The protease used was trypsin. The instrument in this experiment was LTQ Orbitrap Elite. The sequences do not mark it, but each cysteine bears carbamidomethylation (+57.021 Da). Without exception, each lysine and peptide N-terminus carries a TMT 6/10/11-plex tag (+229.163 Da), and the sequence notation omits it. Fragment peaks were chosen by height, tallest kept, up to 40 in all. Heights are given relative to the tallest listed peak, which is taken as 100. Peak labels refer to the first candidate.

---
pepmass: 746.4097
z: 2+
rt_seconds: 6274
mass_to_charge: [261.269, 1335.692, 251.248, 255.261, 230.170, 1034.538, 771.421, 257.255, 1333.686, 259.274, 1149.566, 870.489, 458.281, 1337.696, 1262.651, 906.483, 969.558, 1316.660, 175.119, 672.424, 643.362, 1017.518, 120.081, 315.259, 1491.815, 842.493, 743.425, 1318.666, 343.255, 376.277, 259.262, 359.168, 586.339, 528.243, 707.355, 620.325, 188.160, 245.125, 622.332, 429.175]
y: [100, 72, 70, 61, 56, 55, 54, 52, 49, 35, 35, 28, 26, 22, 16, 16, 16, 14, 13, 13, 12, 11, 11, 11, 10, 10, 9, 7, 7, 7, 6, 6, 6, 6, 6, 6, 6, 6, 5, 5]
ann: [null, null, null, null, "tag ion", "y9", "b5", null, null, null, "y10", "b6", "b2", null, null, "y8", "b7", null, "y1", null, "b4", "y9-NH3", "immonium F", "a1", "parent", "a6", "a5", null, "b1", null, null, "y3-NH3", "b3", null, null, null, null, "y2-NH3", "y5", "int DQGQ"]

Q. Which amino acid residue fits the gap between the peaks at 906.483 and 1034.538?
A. A residue mass of 128.059, that of glutamine (Q), matches the observed gap of 128.055.

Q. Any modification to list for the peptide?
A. No reportable modification.

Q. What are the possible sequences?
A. IDQGQVVFNSR (prob. 99%)